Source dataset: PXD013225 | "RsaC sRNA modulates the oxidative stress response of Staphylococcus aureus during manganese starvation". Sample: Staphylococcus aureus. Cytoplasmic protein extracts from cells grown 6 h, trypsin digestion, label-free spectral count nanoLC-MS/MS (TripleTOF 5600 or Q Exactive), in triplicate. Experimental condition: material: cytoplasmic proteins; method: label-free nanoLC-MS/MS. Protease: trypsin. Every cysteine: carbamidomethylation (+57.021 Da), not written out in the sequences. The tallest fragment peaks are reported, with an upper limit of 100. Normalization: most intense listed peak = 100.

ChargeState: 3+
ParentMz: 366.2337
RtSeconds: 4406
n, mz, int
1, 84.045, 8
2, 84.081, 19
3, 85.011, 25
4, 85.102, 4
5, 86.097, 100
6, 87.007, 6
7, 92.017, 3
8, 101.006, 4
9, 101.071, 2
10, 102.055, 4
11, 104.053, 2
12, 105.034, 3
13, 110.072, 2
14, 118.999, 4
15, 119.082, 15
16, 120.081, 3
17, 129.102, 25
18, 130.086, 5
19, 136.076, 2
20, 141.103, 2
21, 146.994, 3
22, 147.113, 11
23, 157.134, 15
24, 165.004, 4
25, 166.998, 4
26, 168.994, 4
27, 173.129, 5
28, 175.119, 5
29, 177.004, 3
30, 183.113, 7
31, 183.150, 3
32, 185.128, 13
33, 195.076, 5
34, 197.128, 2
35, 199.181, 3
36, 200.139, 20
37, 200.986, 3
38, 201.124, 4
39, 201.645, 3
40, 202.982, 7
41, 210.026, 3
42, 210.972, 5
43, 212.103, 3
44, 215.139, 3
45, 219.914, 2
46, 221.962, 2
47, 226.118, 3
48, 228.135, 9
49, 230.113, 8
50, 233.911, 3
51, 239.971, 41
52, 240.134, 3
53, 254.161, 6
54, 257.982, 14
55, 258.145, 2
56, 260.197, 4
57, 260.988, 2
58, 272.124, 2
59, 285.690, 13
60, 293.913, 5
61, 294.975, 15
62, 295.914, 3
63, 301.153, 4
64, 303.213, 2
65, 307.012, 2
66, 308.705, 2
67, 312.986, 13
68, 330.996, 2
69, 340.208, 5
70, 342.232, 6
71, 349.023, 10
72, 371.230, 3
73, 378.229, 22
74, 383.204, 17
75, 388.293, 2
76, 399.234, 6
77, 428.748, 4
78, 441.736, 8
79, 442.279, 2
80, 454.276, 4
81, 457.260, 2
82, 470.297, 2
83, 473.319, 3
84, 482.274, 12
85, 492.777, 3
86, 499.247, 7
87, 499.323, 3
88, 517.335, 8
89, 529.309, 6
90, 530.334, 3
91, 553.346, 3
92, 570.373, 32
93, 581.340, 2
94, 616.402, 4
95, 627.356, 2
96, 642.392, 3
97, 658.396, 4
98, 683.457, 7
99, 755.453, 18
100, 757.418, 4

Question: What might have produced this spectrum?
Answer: TQAILPLRGK
Confidence: secure, 99%

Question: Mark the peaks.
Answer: immonium L/I at 86.097; y5 at 570.373; y1-H2O at 129.102; immonium K-NH3 at 84.081; y5 2+ at 285.690; y1 at 147.113; b2 at 230.113; immonium Q-NH3 at 84.045; y6 at 683.457; y6 2+ at 342.232; y1-NH3 at 130.086; b3 at 301.153; y5-NH3 at 553.346; y4 at 473.319; b2-H2O at 212.103; immonium Q at 101.071
Probably co-isolated: RPEVVEKIK (3+, m/z 366.56): b2 at 254.161; y2 at 260.197; b3 at 383.204; y3 at 388.293; b4 at 482.274; y4 at 517.335; b5 at 581.340; y5 at 616.402